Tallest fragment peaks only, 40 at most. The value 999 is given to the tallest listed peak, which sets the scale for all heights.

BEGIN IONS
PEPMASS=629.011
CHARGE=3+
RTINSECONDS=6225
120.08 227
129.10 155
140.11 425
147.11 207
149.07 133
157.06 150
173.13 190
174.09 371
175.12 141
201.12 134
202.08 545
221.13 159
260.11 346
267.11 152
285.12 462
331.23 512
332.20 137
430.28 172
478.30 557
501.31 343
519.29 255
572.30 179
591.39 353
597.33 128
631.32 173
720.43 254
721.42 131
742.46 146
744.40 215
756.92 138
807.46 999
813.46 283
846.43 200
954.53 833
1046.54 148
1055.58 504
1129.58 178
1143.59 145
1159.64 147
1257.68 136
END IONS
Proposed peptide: MQLAK(prop)KEEELQAALAR
Confidence: leaning, 75%
Could also be: MQLAKK(prop)EEELQAALAR (doubtful, 10%)
These differ only in where the modification sits.
Peak assignments (first sequence): 175.12 y1 | 260.11 b2 | 430.28 y4 | 501.31 y5 | 742.46 y7 | 756.92 y13^2 | 813.46 y14^2 | 1129.58 y10 | 1257.68 y11

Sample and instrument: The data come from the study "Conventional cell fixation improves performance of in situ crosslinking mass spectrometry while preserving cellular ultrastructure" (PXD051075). Organisms in this study: Escherichia coli and Homo sapiens. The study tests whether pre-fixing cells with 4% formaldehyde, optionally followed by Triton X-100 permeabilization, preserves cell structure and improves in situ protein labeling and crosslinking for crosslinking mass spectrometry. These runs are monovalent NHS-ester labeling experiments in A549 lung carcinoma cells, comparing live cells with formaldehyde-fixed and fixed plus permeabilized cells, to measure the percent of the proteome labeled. Sample conditions: strain: A549; material: cells; treatment: 4% formaldehyde fixation; dose: 1 mM labeling reagent; time: 30 min labeling; medium: Ham's F-12K with 10% FBS. Proteolytic enzyme: trypsin. For these measurements the instrument was Orbitrap Eclipse and fragmentation was done by HCD.